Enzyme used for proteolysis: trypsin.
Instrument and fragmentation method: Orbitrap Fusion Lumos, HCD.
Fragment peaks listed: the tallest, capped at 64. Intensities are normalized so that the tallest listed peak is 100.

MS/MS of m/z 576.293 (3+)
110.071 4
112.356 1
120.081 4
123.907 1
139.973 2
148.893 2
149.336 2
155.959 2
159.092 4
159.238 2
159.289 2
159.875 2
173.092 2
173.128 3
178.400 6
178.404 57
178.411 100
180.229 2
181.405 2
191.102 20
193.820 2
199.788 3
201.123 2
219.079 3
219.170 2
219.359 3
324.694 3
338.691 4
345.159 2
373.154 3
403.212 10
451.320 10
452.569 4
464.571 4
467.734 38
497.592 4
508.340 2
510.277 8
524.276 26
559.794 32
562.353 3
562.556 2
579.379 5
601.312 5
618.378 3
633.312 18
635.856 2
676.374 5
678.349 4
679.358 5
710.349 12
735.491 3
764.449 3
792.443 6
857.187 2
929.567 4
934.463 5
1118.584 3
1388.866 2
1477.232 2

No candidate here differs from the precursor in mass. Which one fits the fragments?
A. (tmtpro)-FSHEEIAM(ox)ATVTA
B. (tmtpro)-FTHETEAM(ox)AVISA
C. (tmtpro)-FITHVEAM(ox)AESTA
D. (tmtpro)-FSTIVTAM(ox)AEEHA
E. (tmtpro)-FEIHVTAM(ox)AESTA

Answer: A

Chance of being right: 99%
Ion assignments: 110.071 [immonium H], 120.081 [immonium F], 173.092 [y2-18], 191.102 [y2], 338.691 [b3^2+], 403.212 [b4^2+], 467.734 [b5^2+], 524.276 [b6^2+], 559.794 [b7^2+], 633.312 [b8^2+], 676.374 [b3], 710.349 [b10-18^2+], 934.463 [b5], 1118.584 [b7]